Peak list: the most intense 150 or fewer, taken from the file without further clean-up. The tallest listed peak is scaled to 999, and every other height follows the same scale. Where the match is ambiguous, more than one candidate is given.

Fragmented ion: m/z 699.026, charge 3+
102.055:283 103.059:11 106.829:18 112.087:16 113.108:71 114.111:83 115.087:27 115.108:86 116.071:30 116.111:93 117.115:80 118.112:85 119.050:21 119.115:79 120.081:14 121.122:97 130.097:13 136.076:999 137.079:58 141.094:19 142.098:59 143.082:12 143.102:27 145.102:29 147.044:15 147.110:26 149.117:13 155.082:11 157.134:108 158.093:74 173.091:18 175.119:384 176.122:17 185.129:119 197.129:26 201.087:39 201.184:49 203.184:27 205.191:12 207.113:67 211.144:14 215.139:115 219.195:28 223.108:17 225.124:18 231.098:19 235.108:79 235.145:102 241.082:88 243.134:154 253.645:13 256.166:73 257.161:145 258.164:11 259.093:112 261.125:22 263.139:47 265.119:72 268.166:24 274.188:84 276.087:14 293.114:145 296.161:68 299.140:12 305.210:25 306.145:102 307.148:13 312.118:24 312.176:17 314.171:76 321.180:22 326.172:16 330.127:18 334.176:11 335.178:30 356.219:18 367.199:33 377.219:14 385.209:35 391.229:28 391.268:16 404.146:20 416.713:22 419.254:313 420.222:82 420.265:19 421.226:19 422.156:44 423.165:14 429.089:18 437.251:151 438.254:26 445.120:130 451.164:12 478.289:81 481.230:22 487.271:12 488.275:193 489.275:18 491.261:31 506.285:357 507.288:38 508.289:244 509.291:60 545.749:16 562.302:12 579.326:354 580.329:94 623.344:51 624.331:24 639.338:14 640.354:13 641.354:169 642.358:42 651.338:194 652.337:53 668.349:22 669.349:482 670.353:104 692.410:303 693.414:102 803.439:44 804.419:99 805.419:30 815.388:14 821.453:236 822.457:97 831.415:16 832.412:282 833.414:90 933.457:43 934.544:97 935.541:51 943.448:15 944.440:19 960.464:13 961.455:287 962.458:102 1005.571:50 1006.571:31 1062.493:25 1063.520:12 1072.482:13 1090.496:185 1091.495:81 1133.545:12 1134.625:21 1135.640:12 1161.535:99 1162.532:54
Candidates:
  (itraq8)-NSYYEEALELAAYVR (confidence 99%)
Modifications: an iTRAQ 8-plex tag on the N-terminus | Elemental formula: C88[13C]7H143N22[15N]O30 | Bonds covered: 14 of 14 | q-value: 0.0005
Peak assignments:
  136.076 immonium Y
  669.349 b3
  175.119 y1
  506.285 b2
  579.326 y5
  419.254 b1
  692.410 y6
  961.455 b5
  102.055 immonium E
  832.412 b4
  508.289 y4
  821.453 y7
  651.338 b3-H2O
  488.275 b2-H2O
  1090.496 b6
  641.354 a3
  243.134 int LE
  437.251 y3
  257.161 y2-NH3
  293.114 int YE
  185.129 int AL
  215.139 int LE-CO
  259.093 int EE
  157.134 int AL-CO
  670.353 b3 13C
  693.414 y6 13C
  235.145 int YV-CO
  306.145 int AAY
  962.458 b5 13C
  804.419 y7-NH3
  1161.535 b7
  822.457 y7 13C
  121.122 reporter ion
  934.544 y8
  580.329 y5 13C
  116.111 reporter ion
  833.414 b4 13C
  241.082 int EE-H2O
  115.108 reporter ion
  118.112 reporter ion
  274.188 y2
  114.111 reporter ion
  420.222 y3-NH3
  478.289 a2
  1091.495 b6 13C
  117.115 reporter ion
  235.108 int AY
  119.115 reporter ion
  314.171 int EAL
  158.093 y1-NH3
  256.166 int LAA
  265.119 int YE-CO
  113.108 reporter ion
  296.161 int EAL-H2O
  207.113 int AY-CO
  509.291 y4 13C
  137.079 immonium Y 13C
  1162.532 b7 13C
  652.337 b3-H2O 13C
  935.541 y8 13C
  1005.571 y9
  263.139 int YV
  422.156 int YEE
  803.439 y7-H2O
  933.457 a5
  642.358 a3 13C
  201.087 int EA
  507.288 b2 13C
  385.209 int ELAA
  1006.571 y9 13C
  491.261 y4-NH3
  805.419 y7-NH3 13C
  115.087 int AA-CO
  438.254 y3 13C
  305.210 cleaved tag
  1062.493 a6
  312.118 int EEA-H2O
  1134.625 y10
  404.146 int YEE-H2O
  944.440 b5-NH3
  420.265 b1 13C
  421.226 y3-NH3 13C
  231.098 int EE-CO
  330.127 int EEA
  489.275 b2-H2O 13C
  173.091 int EA-CO
  356.219 int LEL
  225.124 int LE-H2O
  176.122 y1 13C
  112.087 immonium R-NH3
  391.268 a1
  943.448 b5-H2O
  815.388 b4-NH3
  423.165 int YEE 13C
  1072.482 b6-H2O
  307.148 int AAY 13C
  1133.545 a7
  1135.640 y10 13C
  143.082 int AA
  562.302 y5-NH3
  334.176 int AYV
  258.164 y2-NH3 13C
  103.059 immonium E 13C

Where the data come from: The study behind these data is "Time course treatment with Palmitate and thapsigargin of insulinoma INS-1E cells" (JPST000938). organism=Rattus rattus. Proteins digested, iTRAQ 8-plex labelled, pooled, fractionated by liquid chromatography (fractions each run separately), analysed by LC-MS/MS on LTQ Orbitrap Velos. Protease used: trypsin. Precursors were fragmented using HCD; instrument: LTQ Orbitrap Velos.